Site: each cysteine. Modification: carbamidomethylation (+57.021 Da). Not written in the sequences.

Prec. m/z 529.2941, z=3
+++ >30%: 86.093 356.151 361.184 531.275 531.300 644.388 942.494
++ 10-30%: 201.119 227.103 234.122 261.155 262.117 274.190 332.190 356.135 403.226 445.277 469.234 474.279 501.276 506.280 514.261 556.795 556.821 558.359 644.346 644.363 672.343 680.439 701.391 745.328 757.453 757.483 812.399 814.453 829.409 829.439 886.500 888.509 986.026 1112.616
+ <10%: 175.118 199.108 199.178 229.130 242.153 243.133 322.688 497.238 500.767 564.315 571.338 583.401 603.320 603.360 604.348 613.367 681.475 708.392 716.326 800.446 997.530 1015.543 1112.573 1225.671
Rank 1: NFVLPEEIIQEVR
ID confidence: very high
Mods: none; Calculated mass: 1584.8512 Da; Cleavages seen: 10 of 12; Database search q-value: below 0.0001; Protein match: MRG/MORF4L-binding protein (MRGBP, Q9NV56); Residues: 104-116; Taxon: Homo sapiens; Measured neutral mass: 1584.860 Da; Order not fixed by the main ion series: N1-F2, I9-Q10
Peak annotations:
- 361.184: b(3)
- 86.093: immonium L/I
- 942.494: b(8)
- 403.226: y(3)
- 474.279: b(4)
- 829.409: b(7)
- 262.117: b(2)
- 234.122: a(2)
- 1112.616: y(9)
- 886.500: y(7)
- 514.261: y(4)-NH3
- 274.190: y(2)
- 644.363: y(5)
- 757.453: y(6)
- 556.795: y(9)++
- 175.118: y(1)
- 1225.671: y(10)
- 322.688: y(5)++
- 997.530: y(8)-H2O
- 604.348: y(10)-H2O++
- 1015.543: y(8)

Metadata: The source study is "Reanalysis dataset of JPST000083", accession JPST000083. Origin (species): Homo sapiens. Experimental condition: strain: 414C2 induced pluripotent stem cell line; material: cells. Digestion was done with trypsin. Spectra from TripleTOF 5600.